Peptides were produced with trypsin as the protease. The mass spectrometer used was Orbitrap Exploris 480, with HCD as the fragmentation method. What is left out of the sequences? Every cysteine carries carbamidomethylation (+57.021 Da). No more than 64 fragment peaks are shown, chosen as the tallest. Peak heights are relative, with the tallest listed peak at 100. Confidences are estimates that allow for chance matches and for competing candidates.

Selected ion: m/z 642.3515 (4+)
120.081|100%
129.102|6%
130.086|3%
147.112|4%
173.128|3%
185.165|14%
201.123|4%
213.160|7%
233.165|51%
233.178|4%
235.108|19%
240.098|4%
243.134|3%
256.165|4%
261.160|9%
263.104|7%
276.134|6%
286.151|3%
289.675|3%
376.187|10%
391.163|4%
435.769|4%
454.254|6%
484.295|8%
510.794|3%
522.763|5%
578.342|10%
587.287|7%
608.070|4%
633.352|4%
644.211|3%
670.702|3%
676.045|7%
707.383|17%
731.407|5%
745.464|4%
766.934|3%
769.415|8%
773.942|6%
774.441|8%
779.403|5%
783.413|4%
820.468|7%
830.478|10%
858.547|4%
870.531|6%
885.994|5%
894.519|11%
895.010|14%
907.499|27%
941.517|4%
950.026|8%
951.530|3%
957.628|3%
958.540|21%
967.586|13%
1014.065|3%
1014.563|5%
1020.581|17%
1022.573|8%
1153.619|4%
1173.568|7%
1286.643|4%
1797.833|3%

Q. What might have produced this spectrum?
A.
1. FLDFQQQLQREILSLEFQRK | 99%

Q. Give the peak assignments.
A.
immonium F 120.08
a(2) 233.17
y(7) 907.50
y(15)^2 958.54
int. DF-CO 235.11
y(8) 1020.58
y(5) 707.38
y(14)^2 894.52
y(13)^2 830.48
y(4) 578.34
b(3) 376.19
b(2) 261.16
y(18)^3 769.42
y(16)^2 1022.57
y(12)^2+i 774.44
y(15)-NH3^2 950.03
int. DF 263.10
y(6) 820.47
y(7)^2 454.25
y(12)^2 773.94
int. FQ 276.13
y(1)-H2O 129.10
y(16)-NH3^2+i 1014.56
y(14)-NH3^2 885.99
int. LS 201.12
int. DFQ 391.16
y(1) 147.11
y(18)^2 1153.62
y(16)-NH3^2 1014.07
int. LS-CO 173.13
int. RE 286.15
y(4)^2 289.68
y(8)^2 510.79
int. EI 243.13
y(1)-NH3 130.09

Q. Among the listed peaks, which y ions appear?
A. y1, y4, y5, y6, y7, y8, y12, y13, y14, y15, y16 and y18.

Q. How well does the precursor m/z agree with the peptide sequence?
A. Calculated m/z: 642.3499; error: +2.5 ppm.

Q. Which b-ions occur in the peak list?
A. b2 and b3.